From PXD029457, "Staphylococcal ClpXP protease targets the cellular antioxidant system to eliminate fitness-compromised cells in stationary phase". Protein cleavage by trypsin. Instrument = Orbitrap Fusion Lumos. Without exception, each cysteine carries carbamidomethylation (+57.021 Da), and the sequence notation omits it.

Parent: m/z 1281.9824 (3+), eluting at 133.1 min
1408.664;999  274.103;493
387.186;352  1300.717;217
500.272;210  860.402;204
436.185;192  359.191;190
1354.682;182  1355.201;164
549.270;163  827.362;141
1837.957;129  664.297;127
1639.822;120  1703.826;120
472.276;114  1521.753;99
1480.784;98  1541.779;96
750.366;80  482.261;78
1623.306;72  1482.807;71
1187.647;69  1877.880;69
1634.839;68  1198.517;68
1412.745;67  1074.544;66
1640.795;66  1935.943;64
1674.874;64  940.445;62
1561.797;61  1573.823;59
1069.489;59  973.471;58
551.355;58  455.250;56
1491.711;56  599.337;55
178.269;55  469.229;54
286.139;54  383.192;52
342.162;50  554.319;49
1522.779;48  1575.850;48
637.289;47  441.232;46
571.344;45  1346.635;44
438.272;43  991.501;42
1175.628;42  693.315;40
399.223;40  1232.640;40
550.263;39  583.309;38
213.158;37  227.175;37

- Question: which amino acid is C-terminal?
  That is lysine (K).

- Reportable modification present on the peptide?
  No modifications to list.

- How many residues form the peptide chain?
  34 residues in total.

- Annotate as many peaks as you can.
  213.158 (int(IV)), 227.175 (int(LI)), 274.103 (b3+), 286.139 (int(GDL)), 359.191 (a4+), 383.192 (int(ADPV)), 387.186 (b4+), 399.223 (int(GDLI)), 436.185 (y3+), 438.272 (int(PVLQ)), 469.229 (int(PLEE)), 472.276 (a5+), 482.261 (b5-H2O+), 500.272 (b5+), 549.270 (y4+), 551.355 (int(PVLQI)), 571.344 (a6+), 599.337 (b6+), 664.297 (y5+), 827.362 (y6+), 940.445 (y7+), 1069.489 (y8+), 1198.517 (y9+), 1354.682 (y23++), 1408.664 (y11+), 1521.753 (y12+), 1541.779 (y27++), 1573.823 (b15+), 1623.306 (y28++), 1634.839 (y13+), 1639.822 (b30-NH3++)

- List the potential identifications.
  TGDLIVYTSADPVLQIAAHEDIIPLEELYDICEK
Confidence: 99%

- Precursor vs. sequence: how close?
  The m/z calculates to 1281.9798, so the error is +2.0 ppm.

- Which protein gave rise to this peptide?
  Phosphopentomutase (deoB, P63925), residues 146 to 179.